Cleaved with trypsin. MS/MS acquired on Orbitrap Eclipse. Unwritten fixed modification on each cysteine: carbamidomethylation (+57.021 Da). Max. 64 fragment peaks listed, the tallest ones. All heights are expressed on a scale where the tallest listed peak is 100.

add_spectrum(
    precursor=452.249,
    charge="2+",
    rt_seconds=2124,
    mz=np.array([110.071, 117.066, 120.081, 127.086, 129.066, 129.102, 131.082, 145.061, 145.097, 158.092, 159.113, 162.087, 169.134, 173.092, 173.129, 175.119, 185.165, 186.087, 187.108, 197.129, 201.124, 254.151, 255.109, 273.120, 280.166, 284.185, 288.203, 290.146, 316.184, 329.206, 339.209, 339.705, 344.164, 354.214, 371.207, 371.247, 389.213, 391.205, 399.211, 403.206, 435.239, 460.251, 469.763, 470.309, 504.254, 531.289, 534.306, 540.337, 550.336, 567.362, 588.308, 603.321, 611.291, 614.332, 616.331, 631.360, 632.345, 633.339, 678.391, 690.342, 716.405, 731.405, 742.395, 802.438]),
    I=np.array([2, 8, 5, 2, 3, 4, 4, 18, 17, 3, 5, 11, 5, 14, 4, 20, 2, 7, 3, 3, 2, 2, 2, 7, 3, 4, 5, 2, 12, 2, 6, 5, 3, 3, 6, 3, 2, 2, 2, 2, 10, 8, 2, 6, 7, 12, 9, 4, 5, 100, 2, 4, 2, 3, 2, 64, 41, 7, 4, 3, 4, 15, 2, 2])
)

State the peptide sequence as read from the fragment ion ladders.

Neutral precursor mass: 902.483 Da, from m/z 452.249 at charge 2+.

y series from the C-terminal end, starting value H2O + H+ (19.018):
y1 175.119: +156.101 = R
y2 290.146: +115.027 = D
y3 389.213: +99.067 = V
y4 460.251: +71.038 = A
y5 531.289: +71.038 = A
y7 731.405: +200.116 = perhaps L/I + S, or T + V (order unknown)
y8 802.438: +71.033 = A
Last y ion to whole peptide (MH+): 101.05 = T

What the steps support is TA<200.116>AAVDR; they leave the rest open.

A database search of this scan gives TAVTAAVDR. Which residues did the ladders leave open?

The gap of 200.116 is VT, calculated 200.116.
Calculated mass 902.482 Da; observed 902.483 Da.

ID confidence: 0.99
Labelled peaks:
m/z 145.097: a2
m/z 158.092: y1-NH3
m/z 173.092: b2
m/z 175.119: y1
m/z 254.151: b3-H2O
m/z 273.120: y2-NH3
m/z 290.146: y2
m/z 371.207: y3-H2O
m/z 389.213: y3
m/z 460.251: y4
m/z 531.289: y5
m/z 614.332: y6-H2O
m/z 731.405: y7
m/z 802.438: y8
Apparently also in the isolation window: SVLVTGGNR, 2+, precursor 451.76. Ions: b2 187.108, y4 403.206, y5 504.254, y6 603.321, y7 716.405